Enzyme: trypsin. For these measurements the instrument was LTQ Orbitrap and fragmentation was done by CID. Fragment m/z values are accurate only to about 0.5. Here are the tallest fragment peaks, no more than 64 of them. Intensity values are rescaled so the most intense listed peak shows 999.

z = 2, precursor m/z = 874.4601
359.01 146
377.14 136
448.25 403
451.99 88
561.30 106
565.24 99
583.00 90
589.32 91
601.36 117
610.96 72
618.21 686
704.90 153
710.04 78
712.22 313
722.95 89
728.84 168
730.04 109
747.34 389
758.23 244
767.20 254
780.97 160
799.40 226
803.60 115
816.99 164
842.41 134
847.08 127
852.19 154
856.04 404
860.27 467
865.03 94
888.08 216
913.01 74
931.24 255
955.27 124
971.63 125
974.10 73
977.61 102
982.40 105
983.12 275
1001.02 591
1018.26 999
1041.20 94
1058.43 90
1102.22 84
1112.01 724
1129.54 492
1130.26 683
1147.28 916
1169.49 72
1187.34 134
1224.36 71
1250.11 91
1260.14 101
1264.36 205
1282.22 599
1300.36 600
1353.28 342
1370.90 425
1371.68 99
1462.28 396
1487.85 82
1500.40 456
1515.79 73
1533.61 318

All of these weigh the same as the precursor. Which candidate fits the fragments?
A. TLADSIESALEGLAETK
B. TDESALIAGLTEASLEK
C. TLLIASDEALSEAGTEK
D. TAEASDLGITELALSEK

Choice A (TLADSIESALEGLAETK).

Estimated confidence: very strong, 99%
Identified fragments: {"y3-18": 359.01, "y3": 377.14, "y4": 448.25, "y5": 561.30, "b6-18": 583.00, "y6": 618.21, "b7-18": 712.22, "y7": 747.34, "y15-18^2": 758.23, "y15^2": 767.20, "b8": 816.99, "y8": 860.27, "p-18^2": 865.03, "b9": 888.08, "y9-18": 913.01, "y9": 931.24, "b10-18": 983.12, "b10": 1001.02, "y10": 1018.26, "b11": 1130.26, "y11": 1147.28, "b12-18": 1169.49, "b12": 1187.34, "b13": 1300.36, "y14": 1462.28, "b15": 1500.40, "y15": 1533.61}